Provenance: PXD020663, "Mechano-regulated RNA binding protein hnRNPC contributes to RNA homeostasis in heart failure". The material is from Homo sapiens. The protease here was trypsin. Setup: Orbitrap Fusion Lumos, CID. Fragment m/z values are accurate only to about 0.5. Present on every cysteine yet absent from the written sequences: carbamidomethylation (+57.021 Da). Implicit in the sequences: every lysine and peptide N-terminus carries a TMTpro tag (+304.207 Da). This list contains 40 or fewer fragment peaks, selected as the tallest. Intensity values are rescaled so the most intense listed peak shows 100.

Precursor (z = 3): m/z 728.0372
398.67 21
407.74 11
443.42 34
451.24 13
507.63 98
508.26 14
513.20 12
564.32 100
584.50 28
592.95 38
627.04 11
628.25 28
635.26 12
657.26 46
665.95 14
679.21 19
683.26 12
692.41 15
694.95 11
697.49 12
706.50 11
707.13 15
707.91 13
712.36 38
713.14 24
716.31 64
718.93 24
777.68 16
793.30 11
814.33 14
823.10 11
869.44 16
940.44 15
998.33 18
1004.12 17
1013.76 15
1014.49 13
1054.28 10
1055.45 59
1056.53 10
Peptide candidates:
- HADSVAELGEQIDN[-17.0265]LQR - fair, 65%
Measured neutral mass: 2181.090 Da
Fragment matches:
398.67 21 unknown
407.74 11 b5++
443.42 34 b6++
451.24 13 unknown
507.63 98 b7++
508.26 14 unknown
513.20 12 y4+ or b2+
564.32 100 b8++
584.50 28 unknown
592.95 38 b9++
627.04 11 unknown
628.25 28 y5+ or b3+
635.26 12 unknown
657.26 46 b10++
665.95 14 unknown
679.21 19 unknown
683.26 12 unknown
692.41 15 unknown
694.95 11 unknown
697.49 12 unknown
706.50 11 unknown
707.13 15 unknown
707.91 13 unknown
712.36 38 b11-H2O++
713.14 24 unknown
716.31 64 unknown
718.93 24 unknown
777.68 16 y14++ or b12++
793.30 11 unknown
814.33 14 b5+
823.10 11 unknown
869.44 16 y7+
940.44 15 b15++
998.33 18 y8+
1004.12 17 unknown
1013.76 15 unknown
1014.49 13 b7+
1054.28 10 unknown
1055.45 59 y9+
1056.53 10 y9+ isotope